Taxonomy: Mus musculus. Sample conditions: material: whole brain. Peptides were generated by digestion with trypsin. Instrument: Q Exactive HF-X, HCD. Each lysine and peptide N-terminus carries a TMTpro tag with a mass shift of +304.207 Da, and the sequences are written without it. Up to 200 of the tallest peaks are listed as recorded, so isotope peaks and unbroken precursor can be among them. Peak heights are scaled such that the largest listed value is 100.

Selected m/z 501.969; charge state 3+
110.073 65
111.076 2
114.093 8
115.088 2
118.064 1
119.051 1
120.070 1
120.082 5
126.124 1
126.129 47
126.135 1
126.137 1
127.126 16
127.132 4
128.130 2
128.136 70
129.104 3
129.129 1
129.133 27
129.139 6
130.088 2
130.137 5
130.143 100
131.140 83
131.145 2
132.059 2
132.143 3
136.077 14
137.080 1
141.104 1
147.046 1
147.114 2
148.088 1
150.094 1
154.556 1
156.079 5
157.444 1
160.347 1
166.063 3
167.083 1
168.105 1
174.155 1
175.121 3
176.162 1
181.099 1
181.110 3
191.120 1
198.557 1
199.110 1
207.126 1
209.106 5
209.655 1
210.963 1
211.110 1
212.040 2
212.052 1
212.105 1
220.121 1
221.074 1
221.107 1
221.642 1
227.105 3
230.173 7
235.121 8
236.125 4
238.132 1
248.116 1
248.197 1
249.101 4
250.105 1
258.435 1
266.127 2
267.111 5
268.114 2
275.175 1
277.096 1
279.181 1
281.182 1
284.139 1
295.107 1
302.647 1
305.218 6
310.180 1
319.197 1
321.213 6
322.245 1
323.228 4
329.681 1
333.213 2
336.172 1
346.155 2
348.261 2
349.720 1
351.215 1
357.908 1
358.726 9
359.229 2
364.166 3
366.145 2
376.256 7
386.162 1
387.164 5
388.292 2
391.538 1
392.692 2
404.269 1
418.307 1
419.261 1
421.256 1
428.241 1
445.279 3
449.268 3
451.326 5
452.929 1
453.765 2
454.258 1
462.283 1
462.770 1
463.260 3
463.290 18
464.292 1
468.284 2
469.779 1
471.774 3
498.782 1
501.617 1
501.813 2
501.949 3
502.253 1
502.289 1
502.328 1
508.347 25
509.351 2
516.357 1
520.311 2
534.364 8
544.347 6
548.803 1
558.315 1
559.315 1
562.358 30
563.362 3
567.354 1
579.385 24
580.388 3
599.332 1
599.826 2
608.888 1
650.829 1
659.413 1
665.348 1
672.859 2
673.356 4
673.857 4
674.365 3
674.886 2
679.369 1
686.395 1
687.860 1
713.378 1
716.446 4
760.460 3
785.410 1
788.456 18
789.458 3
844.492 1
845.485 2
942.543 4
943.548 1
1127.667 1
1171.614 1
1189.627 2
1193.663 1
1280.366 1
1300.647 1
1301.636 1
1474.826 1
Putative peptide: ASVPQ(deam)HAGK - 99%
Modified residues: deamidation on Q5
Elemental formula: C54[13C]14H112N14[15N]4O19
Calculated mass: 1502.8702 Da
Explained intensity: 76%
Backbone bonds with an ion: 8 of 8
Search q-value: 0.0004
Order not shown by the fragments: none
Explained peaks: H immonium (110.07), H immonium isotope (111.08), reporter ion (126.12), reporter ion (126.13), reporter ion (126.14), reporter ion (127.13), reporter ion (127.13), reporter ion (128.13), reporter ion (128.14), reporter ion (129.13), reporter ion (129.13), reporter ion (129.14), reporter ion (130.14), reporter ion (130.14), reporter ion (131.14), reporter ion (131.15), reporter ion (132.14), int. HA-CO (181.11), int. PQ(deam)-CO (199.11), int. HA (209.11), int. PQ(deam) (227.11), int. HAG (266.13), int. Q(deam)H (267.11), int. Q(deam)H isotope (268.11), intact tag (305.22), a(1)+ (348.26), y(4)++ (358.73), y(4)++ isotope (359.23), int. PQ(deam)H (364.17), b(1)+ (376.26), b(2)-H2O+ (445.28), y(1)+ (451.33), b(6)-H2O++ (454.26), b(6)++ (463.26), b(2)+ (463.29), b(2)+ isotope (464.29), y(6)++ (471.77), b(7)++ (498.78), y(2)+ (508.35), y(2)+ isotope (509.35), a(3)+ (534.36), b(3)-H2O+ (544.35), b(3)+ (562.36), b(3)+ isotope (563.36), y(3)+ (579.39), y(3)+ isotope (580.39), b(4)+ (659.41), y(4)+ (716.45), a(5)+ (760.46), b(5)+ (788.46), b(5)+ isotope (789.46), y(5)+ (845.49), y(6)+ (942.54), y(6)+ isotope (943.55)